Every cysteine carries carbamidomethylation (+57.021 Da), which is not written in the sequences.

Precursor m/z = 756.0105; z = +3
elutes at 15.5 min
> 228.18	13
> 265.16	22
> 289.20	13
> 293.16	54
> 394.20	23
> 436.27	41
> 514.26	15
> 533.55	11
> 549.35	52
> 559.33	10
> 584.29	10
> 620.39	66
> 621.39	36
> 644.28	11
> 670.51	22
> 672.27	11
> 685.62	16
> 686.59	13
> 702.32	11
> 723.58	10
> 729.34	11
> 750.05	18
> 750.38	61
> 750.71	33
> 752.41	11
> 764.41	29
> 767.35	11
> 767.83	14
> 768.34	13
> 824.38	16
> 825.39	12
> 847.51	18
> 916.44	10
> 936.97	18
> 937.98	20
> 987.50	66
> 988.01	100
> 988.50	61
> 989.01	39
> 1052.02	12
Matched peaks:
| m/z | ion |
|---|---|
| 289.20 | y2 +NR |
| 436.27 | y3 +F |
| 549.35 | y4 +L |
| 620.39 | y5 +A |
| 847.51 | y7 +NI |
| 764.41 | y13 2+ |
| 936.97 | y16 2+ +SEE |
| 987.50 | y17 2+ +T |
| 1052.02 | y18 2+ +E |
| 293.16 | b2 +YE |
| 394.20 | b3 +T |
| 767.35 | b13 2+ |
| 265.16 | a2 |
| 750.38 | prec-H2O 3+ |
Putative peptide: YETSEEPHDTTENIALFNR
Est. probability: 0.99
Mods: none
Formula: C97H144N26O37
Calculated mass: 2265.0186 Da
Bond coverage: 10 of 18
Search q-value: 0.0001
Protein: Factor arrest protein 7 (FAR7, P43592)
Position in protein: 70-88
Neutral mass: 2265.010 Da
Residues the ladder does not order: S4-E6, P7-E12, N18-R19

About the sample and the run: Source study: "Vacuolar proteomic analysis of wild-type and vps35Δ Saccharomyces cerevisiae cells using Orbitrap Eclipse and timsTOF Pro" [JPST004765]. The sample was sourced from Saccharomyces cerevisiae. Sample details: strain: BY4741; material: isolated vacuoles; genotype: vps35 deletion; time: stationary phase. The proteins underwent trypsin digestion. Expect fragment mass errors of up to 0.5 m/z.